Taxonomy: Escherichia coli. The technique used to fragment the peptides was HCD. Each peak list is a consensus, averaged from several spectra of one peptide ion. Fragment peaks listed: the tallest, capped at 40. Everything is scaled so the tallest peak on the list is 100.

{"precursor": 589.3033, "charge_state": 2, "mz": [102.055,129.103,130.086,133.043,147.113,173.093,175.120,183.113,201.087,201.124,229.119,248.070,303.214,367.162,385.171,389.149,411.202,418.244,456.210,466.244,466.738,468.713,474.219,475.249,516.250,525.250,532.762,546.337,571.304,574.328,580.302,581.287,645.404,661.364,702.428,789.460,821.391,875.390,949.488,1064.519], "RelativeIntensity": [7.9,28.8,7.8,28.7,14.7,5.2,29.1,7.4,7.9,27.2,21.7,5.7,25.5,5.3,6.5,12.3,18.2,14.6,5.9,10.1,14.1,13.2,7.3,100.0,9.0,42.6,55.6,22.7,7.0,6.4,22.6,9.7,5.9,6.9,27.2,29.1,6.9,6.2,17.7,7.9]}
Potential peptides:
1. LDC[+57.0215]SGVKDRK | almost certain, 99%
Molecular formula: C47H84N16O17S
Explained intensity: 73%
Cleavages seen: 9 of 9
Peaks accounted for: 129.10: y_1-18, 130.09: y_1-17, 133.04: Imm-C(cam), 147.11: y_1, 201.12: a_2, 229.12: b_2, 248.07: internal C[+57.0215]S, 303.21: y_2, 389.15: b_3, 418.24: y_3, 466.24: y_8-18^2, 466.74: y_8-17^2, 475.25: y_8^2, 516.25: b_9^2, 532.76: y_9^2, 546.34: y_4, 580.30: precursor-18^2, 645.40: y_5, 702.43: y_6, 789.46: y_7, 875.39: b_8, 949.49: y_8, 1064.52: y_9